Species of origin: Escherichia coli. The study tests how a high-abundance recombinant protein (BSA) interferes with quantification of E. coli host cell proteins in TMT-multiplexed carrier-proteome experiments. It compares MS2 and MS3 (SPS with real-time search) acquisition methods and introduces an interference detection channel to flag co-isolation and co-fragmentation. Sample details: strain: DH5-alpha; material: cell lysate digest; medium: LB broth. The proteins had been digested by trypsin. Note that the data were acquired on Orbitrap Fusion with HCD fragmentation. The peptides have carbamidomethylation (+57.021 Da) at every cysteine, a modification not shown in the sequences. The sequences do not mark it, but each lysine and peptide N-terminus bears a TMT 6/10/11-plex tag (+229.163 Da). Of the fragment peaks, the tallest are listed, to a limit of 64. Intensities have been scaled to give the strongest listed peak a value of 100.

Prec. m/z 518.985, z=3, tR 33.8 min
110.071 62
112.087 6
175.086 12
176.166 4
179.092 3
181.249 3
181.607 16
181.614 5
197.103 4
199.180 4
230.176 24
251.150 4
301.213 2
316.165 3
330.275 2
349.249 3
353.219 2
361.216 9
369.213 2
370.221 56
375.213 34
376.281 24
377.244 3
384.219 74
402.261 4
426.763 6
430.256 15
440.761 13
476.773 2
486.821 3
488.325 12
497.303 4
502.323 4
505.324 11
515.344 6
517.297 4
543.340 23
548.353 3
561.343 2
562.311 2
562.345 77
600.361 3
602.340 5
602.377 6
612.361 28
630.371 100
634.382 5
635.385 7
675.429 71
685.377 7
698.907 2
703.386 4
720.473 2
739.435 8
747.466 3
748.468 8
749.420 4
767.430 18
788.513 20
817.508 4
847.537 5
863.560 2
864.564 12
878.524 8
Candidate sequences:
1. AELSHLLGEK 0.99
Modified residues: only the fixed ones; Calculated monoisotopic mass: 1553.9183 Da; Intensity explained: 68%; Protein match: Uncharacterized protein YcbJ (ycbJ, P0AB04); Protein's organism: Escherichia coli; Order not shown by the fragments: none
What each peak is:
110.07	Imm-H
301.21	b1
375.21	b5-H2O²⁺
376.28	y1
384.22	b5²⁺
402.26	a2
430.26	b2
440.76	b6²⁺
497.30	b7²⁺
505.32	y2
515.34	a3
543.34	b3
562.35	y3
602.38	a4
612.36	b4-H2O
630.37	b4
675.43	y4
739.44	a5
749.42	b5-H2O
767.43	b5
788.51	y5